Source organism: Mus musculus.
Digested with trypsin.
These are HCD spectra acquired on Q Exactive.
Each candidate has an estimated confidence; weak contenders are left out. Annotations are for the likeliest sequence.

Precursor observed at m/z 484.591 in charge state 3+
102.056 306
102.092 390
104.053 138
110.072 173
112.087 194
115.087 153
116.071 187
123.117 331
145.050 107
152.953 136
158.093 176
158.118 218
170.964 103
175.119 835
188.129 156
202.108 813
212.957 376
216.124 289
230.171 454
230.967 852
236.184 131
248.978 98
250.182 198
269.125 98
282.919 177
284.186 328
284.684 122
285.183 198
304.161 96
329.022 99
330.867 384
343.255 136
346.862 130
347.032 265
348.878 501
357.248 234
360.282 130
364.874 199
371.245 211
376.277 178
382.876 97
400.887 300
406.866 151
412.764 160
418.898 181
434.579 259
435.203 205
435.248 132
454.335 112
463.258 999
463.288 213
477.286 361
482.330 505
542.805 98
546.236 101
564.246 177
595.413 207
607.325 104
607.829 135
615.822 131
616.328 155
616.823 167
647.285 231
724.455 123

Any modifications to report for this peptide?
Yes (a TMT 6/10/11-plex tag on the N-terminus and oxidation on M5).

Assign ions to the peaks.
mz,ion
463.26,precursor-CH4SO+++
175.12,y1+
482.33,b2-NH3+
230.17,cleaved tag
102.06,imm E
647.29,y5-CH4SO+
371.25,b4++
595.41,b3-NH3+
435.20,y3+
250.18,b2++
112.09,imm R-NH3
564.25,y4+
158.09,y1-NH3+
104.05,imm M
343.26,b1+
724.46,b4-NH3+
546.24,y4-H2O+
304.16,y2+

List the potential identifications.
[+229.1629]-LRLEM[+15.9949]EMER
ID confidence: 99%

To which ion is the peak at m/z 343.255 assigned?
The peak at m/z 343.255 comes from b1+, that is, the first residue (L), charge 1+.

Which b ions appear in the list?
b1, b2 and b4.